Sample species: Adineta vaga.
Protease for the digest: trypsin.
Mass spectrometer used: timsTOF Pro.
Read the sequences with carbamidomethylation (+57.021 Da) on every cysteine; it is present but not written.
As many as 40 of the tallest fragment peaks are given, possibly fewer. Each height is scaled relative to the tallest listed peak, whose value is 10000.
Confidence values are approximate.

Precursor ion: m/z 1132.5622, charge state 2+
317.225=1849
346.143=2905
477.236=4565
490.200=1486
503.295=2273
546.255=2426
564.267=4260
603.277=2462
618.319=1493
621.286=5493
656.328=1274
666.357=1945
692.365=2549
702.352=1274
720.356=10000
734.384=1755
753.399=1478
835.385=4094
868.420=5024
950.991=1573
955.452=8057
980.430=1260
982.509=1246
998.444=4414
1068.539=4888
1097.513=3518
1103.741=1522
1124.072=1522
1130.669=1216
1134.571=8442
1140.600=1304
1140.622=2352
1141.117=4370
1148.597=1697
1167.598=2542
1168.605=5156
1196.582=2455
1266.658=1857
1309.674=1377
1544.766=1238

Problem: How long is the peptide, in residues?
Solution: 20 amino acid residues.

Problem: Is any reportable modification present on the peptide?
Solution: Yes, this peptide carries deamidation on N1.

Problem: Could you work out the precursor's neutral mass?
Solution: It comes to 2263.110 Da, via (m/z − 1.00728) × 2.

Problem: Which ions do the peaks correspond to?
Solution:
317.225 y3 +LGK
503.295 y4 +W
666.357 y5 +Y
753.399 y6 +S
868.420 y7 +D
955.452 y8 +S
1068.539 y9 +I
1167.598 y10 +V
1266.658 y11 +V
1544.766 y13 +DY
950.991 y17²⁺
477.236 b4
564.267 b5 +S
621.286 b6 +G
720.356 b7 +V
835.385 b8 +D
998.444 b9 +Y
1097.513 b10 +V
1196.582 b11 +V
1309.674 b12 +I
346.143 b3-H2O
546.255 b5-H2O
603.277 b6-H2O
702.352 b7-H2O
980.430 b9-H2O
692.365 a7

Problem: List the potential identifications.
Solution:
  N[+0.9840]TFLSGVDYVVISDSYWLGK | 0.99

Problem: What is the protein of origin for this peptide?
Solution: Peptidase M20 dimerisation domain-containing protein (EDS130_LOCUS8678, A0A814K4H9, Adineta ricciae), residues 185 to 204 (shared; other genes: 1).

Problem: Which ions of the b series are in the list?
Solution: b4, b5, b6, b7, b8, b9, b10, b11 and b12.